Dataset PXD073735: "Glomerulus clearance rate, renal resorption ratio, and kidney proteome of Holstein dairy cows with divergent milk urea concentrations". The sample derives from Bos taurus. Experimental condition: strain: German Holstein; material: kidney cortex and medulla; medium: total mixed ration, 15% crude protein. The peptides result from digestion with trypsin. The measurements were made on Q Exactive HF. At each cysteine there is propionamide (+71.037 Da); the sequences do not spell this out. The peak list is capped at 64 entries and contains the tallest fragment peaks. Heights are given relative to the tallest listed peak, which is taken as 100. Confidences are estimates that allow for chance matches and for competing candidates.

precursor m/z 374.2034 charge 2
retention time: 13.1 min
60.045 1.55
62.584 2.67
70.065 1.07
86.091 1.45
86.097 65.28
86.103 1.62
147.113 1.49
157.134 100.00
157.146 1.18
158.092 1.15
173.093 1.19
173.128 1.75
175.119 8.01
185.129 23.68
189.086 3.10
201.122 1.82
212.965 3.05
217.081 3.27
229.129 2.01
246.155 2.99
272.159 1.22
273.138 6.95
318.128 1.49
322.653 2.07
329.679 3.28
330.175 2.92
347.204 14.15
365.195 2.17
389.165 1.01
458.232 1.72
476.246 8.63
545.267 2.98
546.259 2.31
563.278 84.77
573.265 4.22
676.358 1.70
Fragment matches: immonium S at 60.045, immonium L/I at 86.097, a2 at 157.134, y1-NH3 at 158.092, int TA at 173.093, int LS-CO at 173.128, y1 at 175.119, b2 at 185.129, int SE-CO at 189.086, int LS at 201.122, int SE at 217.081, y2-NH3 at 229.129, y2 at 246.155, b3 at 272.159, y5-H2O 2+ at 273.138, int SET at 318.128, y6-H2O 2+ at 329.679, y3-NH3 at 330.175, y3 at 347.204, parent-H2O 2+ at 365.195, int SETA at 389.165, y4-H2O at 458.232, y4 at 476.246, y5-H2O at 545.267, y5 at 563.278, y6 at 676.358
Candidate peptides:
1. ALSETAR - 99%
Molecular formula: C30H54N10O12
Monoisotopic mass: 746.3923 Da
Error: -0.0 ppm
Share of listed intensity explained: 94%
Backbone bonds with an ion: 6 of 6
Organism: Bos taurus
Stretches of unproven order: none